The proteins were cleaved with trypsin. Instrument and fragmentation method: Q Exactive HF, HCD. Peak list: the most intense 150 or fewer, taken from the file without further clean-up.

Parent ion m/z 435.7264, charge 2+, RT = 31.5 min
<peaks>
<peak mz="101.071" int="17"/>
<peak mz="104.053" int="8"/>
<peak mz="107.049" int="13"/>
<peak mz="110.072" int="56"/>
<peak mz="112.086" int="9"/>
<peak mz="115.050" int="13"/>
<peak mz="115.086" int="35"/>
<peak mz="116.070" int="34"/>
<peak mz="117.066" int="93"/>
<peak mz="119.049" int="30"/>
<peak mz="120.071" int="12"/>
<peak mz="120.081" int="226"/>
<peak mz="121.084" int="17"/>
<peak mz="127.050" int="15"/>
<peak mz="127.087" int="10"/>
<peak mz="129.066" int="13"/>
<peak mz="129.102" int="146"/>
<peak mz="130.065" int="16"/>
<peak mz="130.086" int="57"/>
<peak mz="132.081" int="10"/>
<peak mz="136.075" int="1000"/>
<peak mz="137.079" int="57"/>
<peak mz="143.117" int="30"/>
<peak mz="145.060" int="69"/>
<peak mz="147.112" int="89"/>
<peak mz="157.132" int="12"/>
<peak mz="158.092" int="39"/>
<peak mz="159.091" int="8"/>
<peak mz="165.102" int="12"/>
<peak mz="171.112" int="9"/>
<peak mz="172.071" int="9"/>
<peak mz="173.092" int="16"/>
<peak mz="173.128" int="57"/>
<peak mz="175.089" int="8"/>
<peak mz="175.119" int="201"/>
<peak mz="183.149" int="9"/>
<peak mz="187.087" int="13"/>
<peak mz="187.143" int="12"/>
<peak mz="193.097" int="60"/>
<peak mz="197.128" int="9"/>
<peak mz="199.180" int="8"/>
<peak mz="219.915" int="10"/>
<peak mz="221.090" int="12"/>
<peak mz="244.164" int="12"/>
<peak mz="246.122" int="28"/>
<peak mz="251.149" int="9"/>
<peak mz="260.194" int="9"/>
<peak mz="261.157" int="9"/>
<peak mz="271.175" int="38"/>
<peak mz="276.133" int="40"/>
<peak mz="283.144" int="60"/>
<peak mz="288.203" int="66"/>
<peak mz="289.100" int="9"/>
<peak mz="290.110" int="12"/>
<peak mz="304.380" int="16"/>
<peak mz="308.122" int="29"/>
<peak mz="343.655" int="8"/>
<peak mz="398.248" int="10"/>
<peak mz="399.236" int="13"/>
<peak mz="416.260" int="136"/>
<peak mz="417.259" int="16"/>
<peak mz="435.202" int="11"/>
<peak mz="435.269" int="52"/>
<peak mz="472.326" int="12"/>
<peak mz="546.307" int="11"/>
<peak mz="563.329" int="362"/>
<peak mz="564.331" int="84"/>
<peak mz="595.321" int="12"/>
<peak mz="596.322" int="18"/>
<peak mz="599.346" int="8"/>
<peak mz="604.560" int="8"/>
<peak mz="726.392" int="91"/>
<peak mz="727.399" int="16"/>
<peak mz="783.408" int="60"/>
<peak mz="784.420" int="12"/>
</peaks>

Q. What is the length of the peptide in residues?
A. It has 7 residues.

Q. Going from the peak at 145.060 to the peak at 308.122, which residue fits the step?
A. Observed difference: 163.062. Matching residue: tyrosine (Y). Residue mass: 163.063.

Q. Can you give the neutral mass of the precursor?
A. 869.438 Da, from (m/z − 1.00728) × 2.

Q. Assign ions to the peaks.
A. Y immonium at 136.075, y4 at 563.329, F immonium at 120.081, y1 at 175.119, y3 at 416.260, a2 at 117.066, y5 at 726.392, y4 M+1 at 564.331, b2 at 145.060, y2 at 288.203, internal GY-CO at 193.097, y6 at 783.408, Y immonium M+1 at 137.079, internal FQ at 276.133, y1-NH3 at 158.092, y2-NH3 at 271.175, b3 at 308.122, Q immonium at 101.071, F immonium M+1 at 121.084, y3 M+1 at 417.259, y5 M+1 at 727.399, b2-H2O at 127.050, y3-NH3 at 399.236, internal GY at 221.090, b3-H2O at 290.110, y4-NH3 at 546.307, y3-H2O at 398.248, R-NH3 immonium at 112.086

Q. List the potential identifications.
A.
* SGYFQLR - 0.99

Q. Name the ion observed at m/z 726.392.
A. The peak at m/z 726.392 comes from y5, that is, the last 5 residues (YFQLR), charge 1+.

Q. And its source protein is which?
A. 1,3-beta-glucan synthase (PCOR1329_LOCUS50530, A0ABN9UQA1, Prorocentrum cordatum), residues 35 to 41.